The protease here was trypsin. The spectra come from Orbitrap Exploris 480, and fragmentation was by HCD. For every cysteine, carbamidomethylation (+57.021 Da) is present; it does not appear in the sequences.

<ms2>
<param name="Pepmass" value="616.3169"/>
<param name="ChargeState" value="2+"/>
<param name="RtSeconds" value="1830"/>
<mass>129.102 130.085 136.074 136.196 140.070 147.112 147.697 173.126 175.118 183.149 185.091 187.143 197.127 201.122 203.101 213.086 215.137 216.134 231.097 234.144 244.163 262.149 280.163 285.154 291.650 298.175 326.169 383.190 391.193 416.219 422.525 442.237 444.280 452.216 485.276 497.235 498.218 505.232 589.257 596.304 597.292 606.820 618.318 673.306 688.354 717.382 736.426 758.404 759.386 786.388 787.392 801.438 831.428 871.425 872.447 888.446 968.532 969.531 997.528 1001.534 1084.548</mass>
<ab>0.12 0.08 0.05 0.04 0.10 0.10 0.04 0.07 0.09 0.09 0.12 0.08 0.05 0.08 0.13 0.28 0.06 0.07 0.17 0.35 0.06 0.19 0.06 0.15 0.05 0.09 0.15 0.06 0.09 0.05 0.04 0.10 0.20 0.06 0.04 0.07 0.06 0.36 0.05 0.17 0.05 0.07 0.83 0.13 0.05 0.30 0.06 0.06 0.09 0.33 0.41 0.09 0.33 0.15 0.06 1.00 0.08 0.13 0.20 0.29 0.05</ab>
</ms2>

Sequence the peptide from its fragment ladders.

The precursor's neutral mass is 1230.619 Da, given m/z 616.3169 and charge 2+.

With water plus a proton (19.018) as the starting point, the y ladder from the C-terminus reads:
y1 175.118: +156.100 = R
y2 262.149: +87.031 = S
y3 391.193: +129.044 = E
y4 505.232: +114.039 = N
y5 618.318: +113.086 = L/I
y6 717.382: +99.064 = V
y7 831.428: +114.046 = N
y8 888.446: +57.018 = G
y9 1001.534: +113.088 = L/I
How far from the last y ion to MH+? 230.09 = perhaps E + T, or M + V (order unknown)

The steps fix [gap 230.09]LGNVLNESR, where a mass stands for residues that they leave open. I and L are not distinguished.

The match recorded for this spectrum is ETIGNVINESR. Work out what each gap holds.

- ET: calculated 230.090, observed 230.09
Total: 1230.620 Da calculated, 1230.619 Da from the precursor.

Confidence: very strong
Peak identities:
- y1, 175.12
- int(TI-CO), 187.14
- int(TI-H2O), 197.13
- a2, 203.10
- b2-H2O, 213.09
- int(TI), 215.14
- b2, 231.10
- y2, 262.15
- int(IGN), 285.15
- b3-H2O, 326.17
- b4-H2O, 383.19
- y3, 391.19
- y7^2+, 416.22
- b5-H2O, 497.24
- b5-NH3, 498.22
- y4, 505.23
- b6-H2O, 596.30
- b6-NH3, 597.29
- y5, 618.32
- y6, 717.38
- y7, 831.43
- y8-NH3, 871.43
- y8, 888.45
- y9, 1001.53